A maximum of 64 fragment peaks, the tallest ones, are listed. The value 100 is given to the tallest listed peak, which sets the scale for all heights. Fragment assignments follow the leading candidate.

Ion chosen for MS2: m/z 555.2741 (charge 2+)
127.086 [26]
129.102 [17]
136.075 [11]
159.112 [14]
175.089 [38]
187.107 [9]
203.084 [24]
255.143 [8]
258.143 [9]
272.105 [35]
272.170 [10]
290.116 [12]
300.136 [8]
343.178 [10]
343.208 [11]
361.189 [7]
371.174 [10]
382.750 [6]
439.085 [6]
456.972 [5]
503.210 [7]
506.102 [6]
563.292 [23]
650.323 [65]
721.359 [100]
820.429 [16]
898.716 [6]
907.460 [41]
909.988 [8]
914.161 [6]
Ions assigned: y(2) (272.170); y(3) (343.208); y(5) (563.292); y(6) (650.323); y(7) (721.359); y(8) (820.429); y(9) (907.460); b(2) (203.084); b(3) (290.116); y(2)-NH3 (255.143); b(3)-H2O (272.105); b(4)-H2O (371.174); a(2) (175.089); int(SV-CO) (159.112); int(SV) (187.107); int(SVA) (258.143); imm(Y) (136.075)
Suggested sequence: AMSVASGYAPR
Reliability: firm
Calculated mass: 1108.5335 Da; Explained intensity: 79%; Backbone bonds with an ion: 7 of 10; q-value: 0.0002; Protein: NADP-dependent 3-hydroxy acid dehydrogenase YdfG (MSMEI_4605, I7GCS8); Organism: Mycolicibacterium smegmatis

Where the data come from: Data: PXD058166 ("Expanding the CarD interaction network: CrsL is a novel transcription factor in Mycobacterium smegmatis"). This one is from Mycolicibacterium smegmatis. Conditions of this sample: material: cells; genotype: CarD-FLAG; treatment: anhydrotetracycline induction; dose: 1 ng/mL anhydrotetracycline; time: stationary phase (24 h); medium: Middlebrook 7H9 with 0.2% glycerol and 0.05% Tween 80; extract: anti-FLAG immunoprecipitation eluate. Digest: trypsin. Instrument and fragmentation method: Orbitrap Fusion Lumos, HCD.